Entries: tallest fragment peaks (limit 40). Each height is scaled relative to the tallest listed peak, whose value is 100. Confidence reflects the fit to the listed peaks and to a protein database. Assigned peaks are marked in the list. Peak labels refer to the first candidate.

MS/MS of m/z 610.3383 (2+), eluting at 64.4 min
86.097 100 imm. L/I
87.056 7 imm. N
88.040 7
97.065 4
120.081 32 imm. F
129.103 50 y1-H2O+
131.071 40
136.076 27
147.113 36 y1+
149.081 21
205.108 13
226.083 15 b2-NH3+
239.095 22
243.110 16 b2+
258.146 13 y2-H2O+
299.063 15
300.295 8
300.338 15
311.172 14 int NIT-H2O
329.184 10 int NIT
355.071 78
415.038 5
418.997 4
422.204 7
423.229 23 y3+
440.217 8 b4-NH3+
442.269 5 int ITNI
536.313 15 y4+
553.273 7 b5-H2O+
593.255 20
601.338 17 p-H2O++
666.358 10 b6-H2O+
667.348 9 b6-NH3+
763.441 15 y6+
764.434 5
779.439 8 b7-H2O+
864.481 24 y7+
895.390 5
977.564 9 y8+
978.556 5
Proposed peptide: QNITNILFEK 0.99
Modified residues: none; Calculated mass: 1218.6608 Da; Precursor error: +1.0 ppm; Bond coverage: 6 of 9; Protein: histidine--tRNA ligase (PF3D7_1445100, Q8IL22); Residues: 1121-1130

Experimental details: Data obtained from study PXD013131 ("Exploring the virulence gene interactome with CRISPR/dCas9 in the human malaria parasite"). The biological source of the sample is Plasmodium falciparum 3D7. Conditions of this sample: strain: 3D7. Protein digestion was performed with trypsin. The fragmentation method was HCD, and the measurements were made on Q Exactive HF-X.